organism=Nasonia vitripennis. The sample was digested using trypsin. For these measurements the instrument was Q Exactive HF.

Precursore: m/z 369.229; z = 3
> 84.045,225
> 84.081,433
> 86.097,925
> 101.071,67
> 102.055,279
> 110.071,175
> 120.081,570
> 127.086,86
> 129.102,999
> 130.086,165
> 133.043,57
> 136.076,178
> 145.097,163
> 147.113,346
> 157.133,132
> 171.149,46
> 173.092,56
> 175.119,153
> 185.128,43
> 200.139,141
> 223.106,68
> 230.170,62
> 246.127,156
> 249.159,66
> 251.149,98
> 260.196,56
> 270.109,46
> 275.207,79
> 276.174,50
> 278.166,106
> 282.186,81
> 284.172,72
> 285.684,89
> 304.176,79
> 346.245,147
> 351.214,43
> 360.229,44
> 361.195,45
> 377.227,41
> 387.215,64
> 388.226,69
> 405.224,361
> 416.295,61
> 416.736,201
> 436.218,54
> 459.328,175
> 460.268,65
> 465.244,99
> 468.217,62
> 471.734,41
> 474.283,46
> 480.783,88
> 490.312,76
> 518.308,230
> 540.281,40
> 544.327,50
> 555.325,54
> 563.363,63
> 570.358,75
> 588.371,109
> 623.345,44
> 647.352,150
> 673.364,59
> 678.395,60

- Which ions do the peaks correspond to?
  129.10 [y1-H2O], 86.10 [immonium L/I], 120.08 [immonium F], 84.08 [immonium K-NH3], 405.22 [b3], 147.11 [y1], 102.06 [immonium E], 518.31 [b4], 84.05 [immonium E-H2O], 459.33 [y4], 130.09 [y1-NH3], 647.35 [b5], 346.25 [y3], 200.14 [internal-AK], 157.13 [internal-LA-CO], 588.37 [y5], 285.68 [y5-H2O++], 275.21 [y2], 304.18 [b2], 490.31 [a4], 570.36 [y5-H2O], 387.22 [b3-H2O], 230.17 [y4++], 185.13 [internal-LA], 377.23 [a3]

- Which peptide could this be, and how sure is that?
  RFTLELAKK
Confidence: confident

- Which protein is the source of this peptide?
  glutamate dehydrogenase [NAD(P)(+)] (100123602, A0A7M7GH58), residues 194 to 202.

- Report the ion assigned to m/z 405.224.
  Peak m/z 405.224 -> b3: the first 3 residues (RFT), charge 1+.

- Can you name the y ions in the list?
  y1, y2, y3, y4 and y5.

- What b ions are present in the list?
  b2, b3, b4 and b5.